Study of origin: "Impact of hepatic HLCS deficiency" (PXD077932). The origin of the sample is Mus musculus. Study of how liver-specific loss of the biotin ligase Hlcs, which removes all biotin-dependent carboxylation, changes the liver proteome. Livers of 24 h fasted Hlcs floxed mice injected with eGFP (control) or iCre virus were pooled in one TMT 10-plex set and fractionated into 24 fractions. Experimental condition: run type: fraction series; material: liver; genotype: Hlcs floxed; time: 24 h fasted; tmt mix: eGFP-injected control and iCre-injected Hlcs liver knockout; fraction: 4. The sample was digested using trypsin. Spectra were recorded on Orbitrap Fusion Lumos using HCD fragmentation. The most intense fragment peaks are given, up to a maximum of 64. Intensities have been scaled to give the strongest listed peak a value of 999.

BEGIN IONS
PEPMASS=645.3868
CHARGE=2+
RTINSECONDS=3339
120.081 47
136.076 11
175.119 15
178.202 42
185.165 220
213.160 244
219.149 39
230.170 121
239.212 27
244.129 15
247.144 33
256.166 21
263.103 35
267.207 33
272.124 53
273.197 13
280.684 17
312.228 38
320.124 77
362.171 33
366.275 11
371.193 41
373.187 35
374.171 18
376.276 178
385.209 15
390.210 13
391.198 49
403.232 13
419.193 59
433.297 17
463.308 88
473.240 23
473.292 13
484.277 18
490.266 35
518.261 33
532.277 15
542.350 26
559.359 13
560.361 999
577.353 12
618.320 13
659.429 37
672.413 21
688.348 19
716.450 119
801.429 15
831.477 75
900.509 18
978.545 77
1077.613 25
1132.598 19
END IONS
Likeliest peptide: VIVFDGVPSK[TMT6plex]
Match confidence: 99%
Chemical formula: C58[13C]4H101N12[15N]O16
Calculated mass: 1288.7594 Da
Error: -0.3 ppm
Share of listed intensity explained: 80%
Protein: ATP-binding cassette sub-family E member 1 (Abce1, P61222)
Residues: 532-541
Neutral mass: 1288.759 Da
Residues the ladder does not order: V1-I2
Fragment ions:
m/z 120.08: imm F
m/z 185.17: a2
m/z 213.16: b2
m/z 219.15: VF-CO internal
m/z 230.17: tag ion
m/z 247.14: VF internal
m/z 263.10: FD internal
m/z 272.12: DGV internal
m/z 312.23: b3
m/z 320.12: FDG internal
m/z 362.17: VFD internal
m/z 376.28: y1
m/z 419.19: VFDG internal
m/z 463.31: y2
m/z 542.35: y3-H2O
m/z 560.36: y3
m/z 659.43: y4
m/z 716.45: y5
m/z 831.48: y6
m/z 978.55: y7
m/z 1077.61: y8